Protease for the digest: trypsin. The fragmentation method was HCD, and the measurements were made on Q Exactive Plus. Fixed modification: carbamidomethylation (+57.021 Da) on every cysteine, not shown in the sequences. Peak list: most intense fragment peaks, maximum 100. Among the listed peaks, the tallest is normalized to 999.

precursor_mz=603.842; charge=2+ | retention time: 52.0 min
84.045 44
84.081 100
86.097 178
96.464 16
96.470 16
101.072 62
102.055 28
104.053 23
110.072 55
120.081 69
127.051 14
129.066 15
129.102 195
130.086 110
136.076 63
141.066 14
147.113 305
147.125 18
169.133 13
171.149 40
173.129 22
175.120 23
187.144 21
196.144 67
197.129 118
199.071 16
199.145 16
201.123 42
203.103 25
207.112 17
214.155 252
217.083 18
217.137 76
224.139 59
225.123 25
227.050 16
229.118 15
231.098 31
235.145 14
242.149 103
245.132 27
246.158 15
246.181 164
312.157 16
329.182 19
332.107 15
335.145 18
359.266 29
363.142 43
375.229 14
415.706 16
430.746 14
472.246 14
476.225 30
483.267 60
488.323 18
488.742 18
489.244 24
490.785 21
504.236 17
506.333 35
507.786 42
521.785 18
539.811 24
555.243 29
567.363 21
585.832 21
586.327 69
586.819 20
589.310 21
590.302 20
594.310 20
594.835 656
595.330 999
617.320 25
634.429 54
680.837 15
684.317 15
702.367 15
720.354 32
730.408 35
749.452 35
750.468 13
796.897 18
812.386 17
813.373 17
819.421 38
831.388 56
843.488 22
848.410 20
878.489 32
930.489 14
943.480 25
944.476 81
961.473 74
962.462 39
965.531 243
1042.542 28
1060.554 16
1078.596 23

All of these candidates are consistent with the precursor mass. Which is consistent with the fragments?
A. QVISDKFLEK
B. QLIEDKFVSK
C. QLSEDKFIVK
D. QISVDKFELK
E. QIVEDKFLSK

(C)

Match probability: 99%
Annotated peaks:
84.045  imm(E-H2O)
84.081  imm(K-NH3)
86.097  imm(L/I)
101.072  a1
102.055  imm(E)
120.081  imm(F)
129.102  y1-H2O
130.086  y1-NH3
147.113  y1
173.129  internal LS-CO
199.071  internal SE-H2O
201.123  internal LS
214.155  a2
217.083  internal SE
224.139  b2-H2O
225.123  b2-NH3
242.149  b2
246.181  y2
312.157  b3-NH3
329.182  b3
332.107  internal SED
359.266  y3
375.229  y6++
415.706  b7-H2O++
430.746  y7-H2O++
472.246  b8-H2O++
483.267  y8++
488.323  y4-H2O
506.333  y4
521.785  b9-H2O++
539.811  y9++
555.243  b5-H2O
594.835  prec-H2O++
595.330  prec-NH3++
634.429  y5
684.317  b6-NH3
749.452  y6
831.388  b7-NH3
848.410  b7
878.489  y7
943.480  b8-H2O
944.476  b8-NH3
965.531  y8
1042.542  b9-H2O
1060.554  b9